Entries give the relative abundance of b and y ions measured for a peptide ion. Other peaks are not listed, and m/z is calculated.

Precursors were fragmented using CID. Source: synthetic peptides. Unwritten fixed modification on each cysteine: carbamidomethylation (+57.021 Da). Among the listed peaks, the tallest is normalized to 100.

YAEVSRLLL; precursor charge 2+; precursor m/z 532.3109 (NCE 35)
235.108	22	b2
245.186	10	y2
353.680	2	b6++
358.270	2	y3
364.150	17	b3
410.222	19	b7++
415.261	3	y7++
450.779	1	y8++
463.219	17	b4
466.764	100	b8++
514.371	23	y4
550.251	4	b5
601.403	37	y5
700.472	25	y6
706.352	8	b6
819.436	34	b7
829.514	37	y7
900.551	3	y8
932.520	24	b8

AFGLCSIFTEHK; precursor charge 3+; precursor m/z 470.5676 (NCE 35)
219.113	26	b2
276.134	3	b3
331.169	2	y5++
511.242	20	y8++
514.262	2	y4
567.784	3	y9++
596.295	100	y10++
661.330	7	y5
669.829	16	y11++

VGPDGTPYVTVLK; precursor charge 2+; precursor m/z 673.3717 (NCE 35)
260.197	2	y2
369.177	6	b4
410.252	2	y7++
426.198	1	b5
460.313	6	y4
527.246	8	b6
559.381	2	y5
595.327	100	y11++
624.299	23	b7
819.497	54	y7
886.430	2	b9
920.545	7	y8
977.567	18	y9
1086.547	2	b11
1092.594	3	y10
1189.646	1	y11
1199.631	2	b12